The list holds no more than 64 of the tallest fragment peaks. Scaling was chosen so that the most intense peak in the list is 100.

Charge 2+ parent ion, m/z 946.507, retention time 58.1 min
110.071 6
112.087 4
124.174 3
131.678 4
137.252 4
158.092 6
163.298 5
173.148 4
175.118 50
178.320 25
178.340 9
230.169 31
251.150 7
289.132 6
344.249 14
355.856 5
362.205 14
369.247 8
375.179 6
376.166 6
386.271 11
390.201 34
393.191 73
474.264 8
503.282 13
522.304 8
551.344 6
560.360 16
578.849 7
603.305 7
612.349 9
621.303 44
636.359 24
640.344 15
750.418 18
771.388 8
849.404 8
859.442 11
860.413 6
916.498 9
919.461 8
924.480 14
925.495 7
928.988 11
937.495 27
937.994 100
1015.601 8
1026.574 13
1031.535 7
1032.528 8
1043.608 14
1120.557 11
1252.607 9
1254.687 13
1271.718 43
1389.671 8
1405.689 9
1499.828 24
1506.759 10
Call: [TMT6plex]-RTVQSLEIDLDSMR, probability 99%
Calculated mass: 1891.0036 Da; Share of listed intensity explained: 63%; Cleavages seen: 7 of 13; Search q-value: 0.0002; Precursor neutral mass: 1890.999 Da
Annotation: 112.087 -> imm R-NH3, 158.092 -> y1-NH3, 175.118 -> y1, 230.169 -> whole tag, 289.132 -> y2-NH3, 375.179 -> y3-H2O, 376.166 -> y3-NH3, 386.271 -> b1, 393.191 -> y3, 522.304 -> b7^2, 578.849 -> b8^2, 621.303 -> y5, 636.359 -> b9^2, 750.418 -> b11^2, 849.404 -> y7, 859.442 -> b13^2, 937.495 -> precursor-H2O^2, 937.994 -> precursor-NH3^2, 1026.574 -> b7-NH3, 1043.608 -> b7, 1254.687 -> b9-NH3, 1271.718 -> b9, 1405.689 -> y12, 1499.828 -> b11, 1506.759 -> y13
Further peaks fit a co-eluting peptide: [TMT6plex]-C[Carbamidomethyl]LHMFLQEEAIDR, charge 2, m/z 945.97; its peaks: 474.264 -> y4, 503.282 -> b2, 640.344 -> b3, 771.388 -> b4, 860.413 -> y7, 1031.535 -> b6, 1120.557 -> y9

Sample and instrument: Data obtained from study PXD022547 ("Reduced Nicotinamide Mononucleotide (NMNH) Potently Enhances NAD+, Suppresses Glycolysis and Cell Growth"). Source organism: Homo sapiens. Sample conditions: material: cultured cells. Proteins were cut into peptides with trypsin. Acquisition: HCD on Orbitrap Fusion Lumos.